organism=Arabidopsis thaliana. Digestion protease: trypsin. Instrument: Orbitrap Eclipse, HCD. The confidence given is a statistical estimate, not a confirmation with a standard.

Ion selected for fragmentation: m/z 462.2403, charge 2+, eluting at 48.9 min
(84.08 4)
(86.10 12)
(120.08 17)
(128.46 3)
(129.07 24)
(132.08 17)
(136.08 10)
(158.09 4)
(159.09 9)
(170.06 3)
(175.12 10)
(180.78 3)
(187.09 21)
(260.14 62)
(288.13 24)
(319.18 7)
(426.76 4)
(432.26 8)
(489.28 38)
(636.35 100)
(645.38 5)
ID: TWFGLSGR
Conf.: very high, 99%
Molecular formula: C43H62N12O11
Share of listed intensity explained: 75%
Bond coverage: 5 of 7
Measured neutral mass: 922.466 Da
Peak annotations: 86.10: Imm-L/I, 120.08: Imm-F, 158.09: y1-NH3+, 159.09: Imm-W, 175.12: y1+, 260.14: a2+, 288.13: b2+, 319.18: y3+, 432.26: y4+, 489.28: y5+, 636.35: y6+